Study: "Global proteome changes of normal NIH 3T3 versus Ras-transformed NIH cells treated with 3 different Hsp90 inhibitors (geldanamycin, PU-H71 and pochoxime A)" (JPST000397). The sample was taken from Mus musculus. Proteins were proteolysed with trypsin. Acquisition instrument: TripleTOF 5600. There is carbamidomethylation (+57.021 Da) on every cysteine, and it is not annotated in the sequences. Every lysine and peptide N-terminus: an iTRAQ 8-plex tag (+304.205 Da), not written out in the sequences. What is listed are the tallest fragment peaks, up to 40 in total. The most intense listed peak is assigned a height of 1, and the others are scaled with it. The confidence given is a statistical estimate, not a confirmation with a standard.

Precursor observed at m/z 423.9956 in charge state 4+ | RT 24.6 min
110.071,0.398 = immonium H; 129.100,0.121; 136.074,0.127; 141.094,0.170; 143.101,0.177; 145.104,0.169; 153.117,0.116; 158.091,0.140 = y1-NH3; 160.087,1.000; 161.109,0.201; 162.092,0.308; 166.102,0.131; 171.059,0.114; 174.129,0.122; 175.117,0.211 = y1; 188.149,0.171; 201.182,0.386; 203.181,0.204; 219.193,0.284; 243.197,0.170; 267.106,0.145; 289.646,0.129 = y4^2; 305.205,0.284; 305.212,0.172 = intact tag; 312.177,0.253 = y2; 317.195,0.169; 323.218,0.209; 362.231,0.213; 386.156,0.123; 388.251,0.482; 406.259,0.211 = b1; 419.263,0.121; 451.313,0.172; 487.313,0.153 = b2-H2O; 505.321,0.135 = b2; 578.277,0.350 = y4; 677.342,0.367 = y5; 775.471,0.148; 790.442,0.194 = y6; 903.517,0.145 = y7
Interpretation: TVEGVLIVHEHR
Estimated probability: 0.99
Runners-up: -
Mods: only the fixed ones
Chemical formula: C68[13C]7H125N22[15N]O21
Calculated mass: 1691.9626 Da
Share of listed intensity explained: 32%
Bond coverage: 8 of 11
Protein: Cleavage and polyadenylation specificity factor subunit 5 (Nudt21, Q9CQF3)
Species: Mus musculus
Stretches of unproven order: E3-V5, H9-E10